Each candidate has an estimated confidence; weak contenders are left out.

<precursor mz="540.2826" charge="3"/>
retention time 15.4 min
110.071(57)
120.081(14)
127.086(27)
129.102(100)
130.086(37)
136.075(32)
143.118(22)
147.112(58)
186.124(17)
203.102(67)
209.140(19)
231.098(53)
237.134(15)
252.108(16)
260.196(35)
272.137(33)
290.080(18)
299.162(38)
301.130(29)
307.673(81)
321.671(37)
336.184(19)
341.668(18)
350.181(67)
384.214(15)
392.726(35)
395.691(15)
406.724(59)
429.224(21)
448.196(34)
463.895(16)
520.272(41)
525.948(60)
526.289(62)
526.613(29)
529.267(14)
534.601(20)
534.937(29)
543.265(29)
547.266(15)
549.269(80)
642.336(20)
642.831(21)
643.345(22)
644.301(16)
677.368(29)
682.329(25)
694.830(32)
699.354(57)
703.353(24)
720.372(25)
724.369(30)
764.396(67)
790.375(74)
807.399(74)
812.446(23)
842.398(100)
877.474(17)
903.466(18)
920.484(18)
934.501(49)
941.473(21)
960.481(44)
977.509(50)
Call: KYHNVGLSK[+43.0058]C[+57.0215]EIK [85%]; else another sequence or form [15%]
Modified residues: carbamylation on K9 and carbamidomethylation on C10; Calculated mass: 1617.8297 Da; Error: -2.3 ppm; Protein: Heterogeneous nuclear ribonucleoprotein D0 (HNRNPD, Q14103); Species: Homo sapiens; Precursor neutral mass: 1617.826 Da; Stretches of unproven order: K1-H3, C10-E11
Assigned peaks:
  129.102 y1-18
  549.269 y4
  790.375 y6-17
  807.399 y6
  350.181 b6(2+)
  406.724 b7(2+)
  147.112 y1
  110.071 imm(H)
  699.354 b6
  977.509 y8
  960.481 y8-17
  130.086 y1-17
  321.671 b5(2+)
  260.196 y2
  272.137 b4(2+)
  136.075 imm(Y)
  534.937 parent-17(3+) M+1
  301.130 internal-YH
  543.265 b4
  682.329 b6-17
  720.372 y5
  812.446 b7
  429.224 b3
  642.336 b5
  534.601 parent-17(3+)
  290.080 internal-C[+57.0215]E
  903.466 y7-17
  920.484 y7
  341.668 b6-17(2+)
  252.108 internal-HN
  395.691 y6-17(2+)

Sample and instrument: organism=Homo sapiens. Experimental condition: material: colon biopsy tissue; clinical group: severe ulcerative colitis; treatment: none (no infliximab history). The protease here was trypsin. Spectra were acquired by HCD fragmentation; the instrument was Orbitrap Exploris 480.